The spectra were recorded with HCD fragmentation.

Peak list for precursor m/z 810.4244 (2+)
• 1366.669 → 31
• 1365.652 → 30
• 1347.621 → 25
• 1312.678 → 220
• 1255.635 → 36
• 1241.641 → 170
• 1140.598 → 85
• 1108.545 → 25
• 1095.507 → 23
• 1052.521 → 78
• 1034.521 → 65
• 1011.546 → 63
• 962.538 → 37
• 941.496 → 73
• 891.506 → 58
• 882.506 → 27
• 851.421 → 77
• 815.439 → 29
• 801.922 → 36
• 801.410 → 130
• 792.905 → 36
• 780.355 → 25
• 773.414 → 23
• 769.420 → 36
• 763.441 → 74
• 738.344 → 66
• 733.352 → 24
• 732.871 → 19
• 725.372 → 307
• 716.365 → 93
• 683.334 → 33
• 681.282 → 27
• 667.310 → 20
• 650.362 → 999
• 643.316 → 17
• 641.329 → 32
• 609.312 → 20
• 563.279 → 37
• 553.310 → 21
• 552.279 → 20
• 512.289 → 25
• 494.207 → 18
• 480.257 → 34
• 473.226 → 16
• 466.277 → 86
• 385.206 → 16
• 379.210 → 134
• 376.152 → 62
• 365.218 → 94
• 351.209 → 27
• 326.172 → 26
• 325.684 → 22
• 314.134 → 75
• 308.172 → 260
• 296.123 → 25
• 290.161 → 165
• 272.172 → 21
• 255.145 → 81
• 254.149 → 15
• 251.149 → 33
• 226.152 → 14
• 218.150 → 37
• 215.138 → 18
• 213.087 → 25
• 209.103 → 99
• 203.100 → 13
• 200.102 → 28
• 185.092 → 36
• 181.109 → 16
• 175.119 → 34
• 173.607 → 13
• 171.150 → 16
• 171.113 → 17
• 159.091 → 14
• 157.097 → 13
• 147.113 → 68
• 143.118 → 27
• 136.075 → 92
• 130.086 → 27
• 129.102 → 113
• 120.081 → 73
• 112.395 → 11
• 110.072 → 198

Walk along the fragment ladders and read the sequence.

The precursor, m/z 810.4244 with charge state 2+, has neutral mass 1618.834 Da.

y series read C-terminus first; origin at water plus a proton (19.018):
y1 147.113: +128.095 = K
y2 218.150: +71.037 = A
y3 365.218: +147.068 = F
y4 512.289: +147.071 = F
y5 641.329: +129.040 = E
y6 769.420: +128.091 = K
y7 882.506: +113.086 = L/I
y8 1011.546: +129.040 = E
y9 1140.598: +129.052 = E
y10 1241.641: +101.043 = T
y11 1312.678: +71.037 = A
Subtract the last y ion from the whole peptide (MH+): 307.16 = a gap of unknown composition

b ladder, starting at 1.007 for a proton, read from the N-terminus:
b2 171.113: +170.106 = a gap (could be A + V, or G + L/I, in either order)
b3 308.172: +137.059 = H
b4 379.210: +71.038 = A
b5 480.257: +101.047 = T
b7 738.344: +258.087 = perhaps E + E
b8 851.421: +113.077 = L/I
b? 1255.635: +404.214 = a gap of unknown composition
Taking water and the last b ion from MH+ leaves 346.20 = a gap of unknown composition

That gives [170.106 Da]HATEELKEFFAK; these steps do not settle the rest. L is written for L/I.

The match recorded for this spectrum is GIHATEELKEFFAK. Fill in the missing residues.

170.106 Da is GI, whose residues add up to 170.106.
Whole peptide: calculated 1618.836 Da, measured 1618.834.

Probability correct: 99%
Interpreted peaks:
725.372  y12^2+
308.172  b3
1312.678  y11
110.072  imm H
1241.641  y10
290.161  b3-H2O
379.210  b4
129.102  y1-H2O
209.103  HA internal
365.218  y3
716.365  y12-H2O^2+
1140.598  y9
851.421  b8
120.081  imm F
147.113  y1
738.344  b7
1011.546  y8
218.150  y2
769.420  y6
1255.635  b11
480.257  b5
251.149  IH internal
641.329  y5
882.506  y7
143.118  a2
130.086  y1-NH3
512.289  y4
552.279  KEFF internal
171.113  b2
181.109  HA-CO internal
473.226  TEEL internal